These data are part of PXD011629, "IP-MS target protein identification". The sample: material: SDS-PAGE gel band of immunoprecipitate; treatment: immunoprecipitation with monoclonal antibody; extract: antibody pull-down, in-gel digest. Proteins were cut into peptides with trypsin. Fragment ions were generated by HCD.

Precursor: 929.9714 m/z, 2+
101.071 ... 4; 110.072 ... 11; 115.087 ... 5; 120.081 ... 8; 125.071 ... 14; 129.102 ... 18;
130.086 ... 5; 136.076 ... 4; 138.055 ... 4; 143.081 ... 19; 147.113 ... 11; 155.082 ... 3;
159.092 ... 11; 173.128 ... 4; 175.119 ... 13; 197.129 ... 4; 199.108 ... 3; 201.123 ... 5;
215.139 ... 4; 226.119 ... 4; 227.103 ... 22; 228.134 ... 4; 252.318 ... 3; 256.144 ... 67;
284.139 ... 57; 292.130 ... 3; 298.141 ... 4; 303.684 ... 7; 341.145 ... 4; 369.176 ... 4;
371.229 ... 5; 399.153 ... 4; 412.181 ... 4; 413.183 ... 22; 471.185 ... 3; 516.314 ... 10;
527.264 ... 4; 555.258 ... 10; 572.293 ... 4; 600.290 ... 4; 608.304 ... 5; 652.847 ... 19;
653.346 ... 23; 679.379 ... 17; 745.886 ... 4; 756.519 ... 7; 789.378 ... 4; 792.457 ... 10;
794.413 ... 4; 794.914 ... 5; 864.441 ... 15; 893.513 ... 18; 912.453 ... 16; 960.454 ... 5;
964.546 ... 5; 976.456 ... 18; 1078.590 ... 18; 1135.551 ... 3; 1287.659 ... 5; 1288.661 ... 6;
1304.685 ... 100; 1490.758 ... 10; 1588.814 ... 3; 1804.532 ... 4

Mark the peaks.
  101.071 immonium Q
  115.087 a2
  125.071 b2-H2O
  129.102 y1-H2O
  130.086 y1-NH3
  136.076 immonium Y
  143.081 b2
  147.113 y1
  159.092 immonium W
  197.129 TL-H2O internal
  199.108 EP-CO internal
  215.139 TL internal
  227.103 EP internal
  256.144 PW-CO internal
  284.139 PW internal
  292.130 YQ internal
  298.141 AEP internal
  341.145 PEN internal
  369.176 b4
  371.229 y3-NH3
  412.181 PENA internal
  413.183 EPW internal
  516.314 y4
  527.264 a5
  555.258 b5
  652.847 y11²⁺
  653.346 y11²⁺ iso1
  679.379 y5
  745.886 y12²⁺
  792.457 y6
  794.413 y13²⁺
  794.914 y13²⁺ iso1
  893.513 y7
  964.546 y8
  1078.590 y9
  1287.659 y11-NH3
  1288.661 y11-NH3 iso1
  1304.685 y11
  1490.758 y12

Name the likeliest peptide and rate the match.
AAEPWPENATLYQQLK - 99%

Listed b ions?
b2, b4 and b5.

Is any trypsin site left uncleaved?
Missed cleavages: none.